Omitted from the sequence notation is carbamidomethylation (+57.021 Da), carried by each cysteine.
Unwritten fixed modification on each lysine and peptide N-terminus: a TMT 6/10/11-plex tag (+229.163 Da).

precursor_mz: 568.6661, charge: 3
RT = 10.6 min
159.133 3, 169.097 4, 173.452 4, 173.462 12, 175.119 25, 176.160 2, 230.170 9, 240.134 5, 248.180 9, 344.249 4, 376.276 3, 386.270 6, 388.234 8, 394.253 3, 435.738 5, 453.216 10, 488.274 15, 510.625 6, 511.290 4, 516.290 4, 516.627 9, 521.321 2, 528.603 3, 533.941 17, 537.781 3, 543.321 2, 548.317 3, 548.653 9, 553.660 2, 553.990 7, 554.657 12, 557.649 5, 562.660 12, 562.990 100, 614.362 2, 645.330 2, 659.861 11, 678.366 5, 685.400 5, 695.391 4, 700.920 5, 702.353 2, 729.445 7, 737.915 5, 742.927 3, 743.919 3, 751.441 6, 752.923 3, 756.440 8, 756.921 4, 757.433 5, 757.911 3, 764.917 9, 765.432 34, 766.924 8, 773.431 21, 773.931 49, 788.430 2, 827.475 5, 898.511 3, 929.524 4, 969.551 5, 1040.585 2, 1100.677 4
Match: RITEAEKNER, probable, 90%
Mods: only the fixed ones | Elemental formula: C66[13C]8H128N20[15N]2O23 | Theoretical neutral mass: 1702.9732 Da | Mass error: +1.9 ppm | Explained intensity: 43% | From protein: Ezrin (EZR, P15311) | Location: 517-526 | Taxon: Homo sapiens | Measured neutral mass: 1702.976 Da | Order not fixed by the main ion series: I2-E4, A5-E6, K7-N8
Interpreted peaks: 175.119 -> y1+; 230.170 -> whole tag; 386.270 -> b1+; 388.234 -> y4++; 488.274 -> y6++; 562.660 -> precursor-H2O+++; 562.990 -> precursor-NH3+++; 659.861 -> y9++; 700.920 -> b8++; 729.445 -> b4+; 756.921 -> b9-NH3++; 765.432 -> b9++; 929.524 -> b6+

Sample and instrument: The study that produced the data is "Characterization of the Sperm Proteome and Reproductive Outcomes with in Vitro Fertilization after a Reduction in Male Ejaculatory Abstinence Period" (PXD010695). Sample source (organism): Homo sapiens. The sample: material: sperm from semen; clinical group: normal. enzyme=trypsin. The mass spectrometer used was Orbitrap Fusion, with HCD as the fragmentation method.